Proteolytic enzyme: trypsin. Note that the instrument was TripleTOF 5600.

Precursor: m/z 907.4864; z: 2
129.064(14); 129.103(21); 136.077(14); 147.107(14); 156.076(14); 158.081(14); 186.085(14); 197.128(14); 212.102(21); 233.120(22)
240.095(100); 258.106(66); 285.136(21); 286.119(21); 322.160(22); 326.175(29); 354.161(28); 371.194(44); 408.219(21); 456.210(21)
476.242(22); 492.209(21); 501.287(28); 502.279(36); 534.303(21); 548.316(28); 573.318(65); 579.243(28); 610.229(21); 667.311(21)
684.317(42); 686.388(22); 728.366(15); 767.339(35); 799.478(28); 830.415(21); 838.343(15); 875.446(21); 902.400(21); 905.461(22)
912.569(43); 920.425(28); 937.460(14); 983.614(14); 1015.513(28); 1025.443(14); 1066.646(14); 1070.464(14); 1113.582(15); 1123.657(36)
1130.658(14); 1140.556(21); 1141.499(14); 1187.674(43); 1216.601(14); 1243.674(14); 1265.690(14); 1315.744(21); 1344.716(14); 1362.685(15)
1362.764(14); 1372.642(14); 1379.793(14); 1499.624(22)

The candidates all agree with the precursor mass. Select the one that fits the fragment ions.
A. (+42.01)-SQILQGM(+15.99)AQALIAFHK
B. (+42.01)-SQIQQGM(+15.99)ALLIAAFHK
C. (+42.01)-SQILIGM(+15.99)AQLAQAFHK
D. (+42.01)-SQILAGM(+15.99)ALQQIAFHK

(+42.01)-SQIQQGM(+15.99)ALLIAAFHK, labeled B. How many b and y ions match? 5 for A, 12 for B, 4 for C and 4 for D.

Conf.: confident
Fragment annotation:
m/z 129.103: y1-18
m/z 240.095: b2-18
m/z 258.106: b2
m/z 354.161: b3-17
m/z 371.194: b3
m/z 502.279: y4
m/z 573.318: y5
m/z 667.311: b6-17
m/z 686.388: y6
m/z 799.478: y7
m/z 902.400: b8
m/z 912.569: y8
m/z 983.614: y9
m/z 1066.646: y10-64
m/z 1130.658: y10
m/z 1187.674: y11
m/z 1315.744: y12
m/z 1379.793: y13-64